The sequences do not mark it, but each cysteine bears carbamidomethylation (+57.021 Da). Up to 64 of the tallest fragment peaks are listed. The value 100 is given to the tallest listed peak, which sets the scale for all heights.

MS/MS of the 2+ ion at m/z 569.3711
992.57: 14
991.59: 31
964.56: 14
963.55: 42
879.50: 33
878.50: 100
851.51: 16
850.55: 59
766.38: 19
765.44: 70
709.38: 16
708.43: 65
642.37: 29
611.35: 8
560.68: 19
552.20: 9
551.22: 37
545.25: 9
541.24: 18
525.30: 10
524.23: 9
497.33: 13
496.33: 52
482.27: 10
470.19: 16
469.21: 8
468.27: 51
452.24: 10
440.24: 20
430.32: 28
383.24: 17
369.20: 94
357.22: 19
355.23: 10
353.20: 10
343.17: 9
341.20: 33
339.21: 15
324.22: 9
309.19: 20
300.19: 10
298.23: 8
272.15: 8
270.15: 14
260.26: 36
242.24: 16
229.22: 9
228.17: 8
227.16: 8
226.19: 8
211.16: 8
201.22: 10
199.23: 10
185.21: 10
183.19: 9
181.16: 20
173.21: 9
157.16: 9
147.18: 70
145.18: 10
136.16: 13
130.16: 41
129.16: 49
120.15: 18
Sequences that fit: {"RILIPN[Deamidated]GLIK": 0.99}
Modifications: deamidation on N6
Molecular formula: C53H96N14O13
Calculated monoisotopic mass: 1136.7281 Da
Error: -0.4 ppm
Share of listed intensity explained: 47%
Bond coverage: 8 of 9
Fragment matches:
| m/z | ion |
|---|---|
| 129.16 | a1 or y1-H2O |
| 147.18 | y1 |
| 242.24 | a2 or y2-H2O |
| 260.26 | y2 |
| 270.15 | b2 |
| 355.23 | a3 or y3-H2O |
| 383.24 | b3 |
| 430.32 | y4 |
| 496.33 | b4 |
| 497.33 | b4 M+1 |
| 545.25 | y5 |
| 642.37 | y6 |
| 708.43 | b6 |
| 709.38 | b6 M+1 |
| 765.44 | b7 |
| 766.38 | b7 M+1 |
| 878.50 | b8 |
| 879.50 | b8 M+1 |
| 991.59 | b9 |
| 992.57 | b9 M+1 |

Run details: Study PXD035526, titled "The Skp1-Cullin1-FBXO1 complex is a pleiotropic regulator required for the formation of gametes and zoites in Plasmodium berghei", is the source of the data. The specimen is from Plasmodium berghei anka. Sample conditions: strain: ANKA; extract: anti-HA co-immunoprecipitation. Fragment m/z values are accurate only to about 0.5.